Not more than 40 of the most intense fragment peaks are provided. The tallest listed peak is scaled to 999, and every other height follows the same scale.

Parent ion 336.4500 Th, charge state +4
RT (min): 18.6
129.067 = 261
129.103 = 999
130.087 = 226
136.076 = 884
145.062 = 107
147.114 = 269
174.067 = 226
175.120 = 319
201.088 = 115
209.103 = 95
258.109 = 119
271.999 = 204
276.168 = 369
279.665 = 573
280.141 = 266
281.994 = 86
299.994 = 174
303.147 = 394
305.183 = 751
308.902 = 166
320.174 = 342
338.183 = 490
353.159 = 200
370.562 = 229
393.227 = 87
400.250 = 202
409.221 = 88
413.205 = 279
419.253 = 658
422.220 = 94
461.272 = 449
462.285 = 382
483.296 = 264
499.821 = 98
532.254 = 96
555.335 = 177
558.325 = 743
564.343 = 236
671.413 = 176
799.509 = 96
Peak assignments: y1 +K (147.114) | y3 +GT (305.183) | y5 +GV (461.272) | y6 +P (558.325) | y6++ (279.665) | y7 +L (671.413) | y8 +K (799.509) | y8++ (400.250) | y10++ +AK (499.821) | y11++ +E (564.343) | y13+++ +GA (419.253) | b2 +SG (145.062) | b8++ (393.227) | y1-H2O (129.103) | y1-NH3 (130.087) | y11-H2O++ (555.335) | int. GA (129.067) | int. AE (201.088) | int. GAE (258.109)
Rank 1: SGAEAKKLPGVGTK (0.99)
Mods: none | Formula: C58H103N17O19 | Error: +6.9 ppm | Intensity explained: 53% | Protein match: DNA polymerase beta (POLB, P06746) | Taxon: Homo sapiens

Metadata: The specimen is from Homo sapiens. The digest was prepared with trypsin. Fragmentation used: HCD.